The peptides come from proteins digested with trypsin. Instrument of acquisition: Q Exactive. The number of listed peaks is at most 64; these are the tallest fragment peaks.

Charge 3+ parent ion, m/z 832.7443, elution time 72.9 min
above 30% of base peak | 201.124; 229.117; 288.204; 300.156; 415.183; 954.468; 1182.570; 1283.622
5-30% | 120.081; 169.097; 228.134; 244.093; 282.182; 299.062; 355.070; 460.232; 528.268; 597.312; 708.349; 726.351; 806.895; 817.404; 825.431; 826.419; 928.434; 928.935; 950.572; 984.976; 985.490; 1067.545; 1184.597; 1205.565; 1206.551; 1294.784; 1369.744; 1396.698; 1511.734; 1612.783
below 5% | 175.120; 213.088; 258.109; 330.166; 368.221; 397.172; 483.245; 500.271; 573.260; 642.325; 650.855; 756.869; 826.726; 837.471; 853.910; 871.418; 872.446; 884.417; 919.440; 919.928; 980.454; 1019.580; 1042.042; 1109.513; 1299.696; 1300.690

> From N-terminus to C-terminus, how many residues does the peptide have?
It has 22 residues.

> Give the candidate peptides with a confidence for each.
DLADILNETDLTDIEVEHGDLR
P(correct): 99%
Close rivals: none in contention

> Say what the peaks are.
175.120 → y1
201.124 → a2
228.134 → internal LN
229.117 → b2
244.093 → internal NE
288.204 → y2
300.156 → b3
330.166 → internal TDL
397.172 → b4-H2O
415.183 → b4
500.271 → a5
528.268 → b5
597.312 → y5
642.325 → y11++
708.349 → y6-H2O
726.351 → y6
806.895 → y14++
825.431 → y7
826.726 → p-H2O+++
871.418 → y15++
919.440 → y16-H2O++
919.928 → y16-NH3++
928.434 → y16++
928.935 → y16++ isotope
954.468 → y8
984.976 → y17++
985.490 → b9
1067.545 → y9
1182.570 → y10
1283.622 → y11
1396.698 → y12
1511.734 → y13
1612.783 → y14

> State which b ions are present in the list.
b2, b3, b4, b5 and b9.

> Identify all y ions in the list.
y1, y2, y5, y6, y7, y8, y9, y10, y11, y12, y13, y14, y15, y16 and y17.

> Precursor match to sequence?
Expected m/z 832.7415; deviation +3.3 ppm.

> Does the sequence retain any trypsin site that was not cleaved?
No, none.